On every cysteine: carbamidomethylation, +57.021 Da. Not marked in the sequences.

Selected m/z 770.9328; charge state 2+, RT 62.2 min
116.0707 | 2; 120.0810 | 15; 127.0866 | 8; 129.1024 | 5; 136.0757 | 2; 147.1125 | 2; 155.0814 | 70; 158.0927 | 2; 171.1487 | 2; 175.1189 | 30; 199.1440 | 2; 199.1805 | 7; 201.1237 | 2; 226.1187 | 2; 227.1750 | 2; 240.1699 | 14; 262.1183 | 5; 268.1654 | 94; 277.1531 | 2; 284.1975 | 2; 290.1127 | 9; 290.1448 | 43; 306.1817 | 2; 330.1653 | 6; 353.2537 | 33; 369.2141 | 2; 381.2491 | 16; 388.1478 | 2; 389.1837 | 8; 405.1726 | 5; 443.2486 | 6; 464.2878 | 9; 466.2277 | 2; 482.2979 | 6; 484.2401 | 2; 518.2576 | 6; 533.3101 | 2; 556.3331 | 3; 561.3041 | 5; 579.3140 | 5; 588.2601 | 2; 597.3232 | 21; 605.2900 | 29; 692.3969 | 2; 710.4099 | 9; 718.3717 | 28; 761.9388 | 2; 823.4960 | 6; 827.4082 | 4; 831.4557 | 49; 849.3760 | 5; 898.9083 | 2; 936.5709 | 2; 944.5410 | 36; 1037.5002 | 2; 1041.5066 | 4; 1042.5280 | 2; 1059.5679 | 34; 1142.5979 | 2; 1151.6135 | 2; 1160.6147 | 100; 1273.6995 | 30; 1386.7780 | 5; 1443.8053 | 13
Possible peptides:
1. PGLITDILLSLDDR - high
PTMs: none; Matched intensity: 89%
Fragment assignments: {"y1+": 175.1189, "y2+": 290.1448, "y3+": 405.1726, "y4+": 518.2576, "y5+": 605.2900, "y6+": 718.3717, "y7+": 831.4557, "y8+": 944.5410, "y9+": 1059.5679, "y10+": 1160.6147, "y11+": 1273.6995, "y12+": 1386.7780, "y13+": 1443.8053, "b2+": 155.0814, "b3+": 268.1654, "b4+": 381.2491, "b5+": 482.2979, "b6+": 597.3232, "b7+": 710.4099, "b8+": 823.4960, "b9+": 936.5709, "y1-NH3+": 158.0927, "y3-NH3+": 388.1478, "y5-NH3+": 588.2601, "y10-H2O+": 1142.5979, "b5-H2O+": 464.2878, "b6-H2O+": 579.3140, "b7-H2O+": 692.3969, "a2+": 127.0866, "a3+": 240.1699, "a4+": 353.2537, "internal-LI-CO": 199.1805, "internal-LS": 201.1237, "internal-LI": 227.1750, "internal-GLI": 284.1975, "internal-ITD": 330.1653, "internal-LITD": 443.2486}

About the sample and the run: Sample species: Homo sapiens. For these spectra the fragmentation method was HCD.